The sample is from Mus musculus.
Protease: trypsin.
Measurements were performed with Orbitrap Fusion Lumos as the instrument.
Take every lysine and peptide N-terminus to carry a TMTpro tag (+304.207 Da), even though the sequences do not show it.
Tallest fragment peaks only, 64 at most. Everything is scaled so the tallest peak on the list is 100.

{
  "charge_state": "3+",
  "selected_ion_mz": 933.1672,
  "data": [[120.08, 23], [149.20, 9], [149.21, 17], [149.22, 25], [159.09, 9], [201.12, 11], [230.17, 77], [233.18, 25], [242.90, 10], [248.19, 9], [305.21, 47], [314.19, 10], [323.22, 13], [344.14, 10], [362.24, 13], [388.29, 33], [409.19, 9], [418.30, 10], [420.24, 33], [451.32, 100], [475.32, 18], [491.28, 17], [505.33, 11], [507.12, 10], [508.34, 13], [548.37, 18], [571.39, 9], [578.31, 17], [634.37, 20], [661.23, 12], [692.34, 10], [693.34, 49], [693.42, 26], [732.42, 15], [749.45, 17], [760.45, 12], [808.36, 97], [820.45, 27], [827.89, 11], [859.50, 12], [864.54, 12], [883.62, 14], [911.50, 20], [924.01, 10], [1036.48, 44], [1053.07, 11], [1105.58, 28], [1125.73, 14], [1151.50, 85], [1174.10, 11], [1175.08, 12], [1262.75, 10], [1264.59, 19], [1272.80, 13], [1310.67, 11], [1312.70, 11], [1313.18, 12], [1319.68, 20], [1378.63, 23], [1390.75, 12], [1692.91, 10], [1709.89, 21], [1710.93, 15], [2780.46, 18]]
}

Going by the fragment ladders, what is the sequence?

The precursor appears at m/z 933.1672 with charge 3+; its neutral mass is 2796.480 Da.

y ladder (C-terminus first), start = water + proton (19.018):
y1 451.32: +432.30 = K(+304.21)
y2 883.62: +432.30 = K(+304.21)
y4 1125.73: +242.11 = a gap consistent with E + L/I, or N + Q
y5 1272.80: +147.07 = F
MH+ - last y ion: 1524.69 = an unresolved gap

Reading the b ions from the N-terminus, with a proton (1.007) as the start:
b1 420.24: +419.23 = D with the terminal +304.21
b2 491.28: +71.04 = A
b3 578.31: +87.03 = S
b4 693.34: +115.03 = D
b5 808.36: +115.02 = D
b7 1036.48: +228.12 = a gap consistent with D + L/I, or E + V
b8 1151.50: +115.02 = D
b9 1264.59: +113.09 = L/I
b10 1378.63: +114.04 = N

Between the cleavages of b 1378.63 and y 1272.80, by the precursor mass: 147.06 = F

Combined: DASDD<gap 228.12>DLNFF<gap 242.11>KK. These steps give only the mass of each gap. L is written for L/I.

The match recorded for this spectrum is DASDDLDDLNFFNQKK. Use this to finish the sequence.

228.12 = LD (calculated 228.111)
242.11 = NQ (calculated 242.102)
Total: 2796.475 Da calculated, 2796.480 Da from the precursor.

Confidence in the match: 99%
Fragment ions: 120.08 is Imm-F | 305.21 is tag ion | 344.14 is DDL internal | 409.19 is NFF internal | 420.24 is b_1 | 451.32 is y_1 | 491.28 is b_2 | 578.31 is b_3 | 693.34 is b_4 | 808.36 is b_5 | 883.62 is y_2 | 1036.48 is b_7 | 1053.07 is y_12(2+) | 1125.73 is y_4 | 1151.50 is b_8 | 1264.59 is b_9 | 1272.80 is y_5 | 1378.63 is b_10